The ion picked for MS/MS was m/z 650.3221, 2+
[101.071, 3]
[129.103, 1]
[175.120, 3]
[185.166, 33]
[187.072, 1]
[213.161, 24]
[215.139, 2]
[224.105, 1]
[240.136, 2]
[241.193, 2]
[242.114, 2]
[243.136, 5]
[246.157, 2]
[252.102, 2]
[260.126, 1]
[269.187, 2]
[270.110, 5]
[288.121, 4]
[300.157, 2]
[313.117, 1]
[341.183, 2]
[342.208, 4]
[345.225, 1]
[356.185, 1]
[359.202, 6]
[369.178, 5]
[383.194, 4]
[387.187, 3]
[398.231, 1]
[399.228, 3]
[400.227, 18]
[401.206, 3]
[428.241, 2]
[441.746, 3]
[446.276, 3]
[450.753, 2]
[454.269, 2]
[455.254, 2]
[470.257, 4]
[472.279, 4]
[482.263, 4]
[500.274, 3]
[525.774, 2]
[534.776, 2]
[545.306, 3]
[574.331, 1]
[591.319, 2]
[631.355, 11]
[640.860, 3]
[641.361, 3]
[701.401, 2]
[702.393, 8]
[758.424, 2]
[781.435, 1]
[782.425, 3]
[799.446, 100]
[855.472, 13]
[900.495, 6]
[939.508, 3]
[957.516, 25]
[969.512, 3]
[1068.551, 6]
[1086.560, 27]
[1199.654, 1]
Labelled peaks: 101.071 imm. Q; 175.120 y1; 313.117 b3-H2O; 359.202 y3; 428.241 y9++; 545.306 y5; 701.401 y7; 758.424 y8; 855.472 y9; 969.512 y10
Peptide candidates:
* DSQNPGGVSVPSR 0.90
Formula: C52H86N18O21 | Precursor mass error: +6.3 ppm | Cleavages seen: 7 of 12 | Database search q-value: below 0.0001 | Species: Acididesulfobacillus acetoxydans | Observed mass: 1298.630 Da | Residues whose order the peaks leave open: D1-Q3, G7-V8, S9-V10, P11-S12
Another precursor seems to contribute: VLEGTPAGQTVAR (2+, m/z 649.86): 213.161 b2; 246.157 y2; 345.225 y3; 399.228 b4; 446.276 y4; 500.274 b5; 574.331 y5; 631.355 y6; 702.393 y7; 799.446 y8; 900.495 y9; 957.516 y10; 1086.560 y11

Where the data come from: Sample organism: Acididesulfobacillus acetoxydans. Sample conditions: strain: DSM 29876; material: cells; medium: anoxic basal medium with glycerol and yeast extract; time: mid-exponential phase; treatment: sulfate as electron acceptor (20 mM sulfate). Protease used: trypsin. Data were collected with HCD fragmentation on Orbitrap Exploris 480.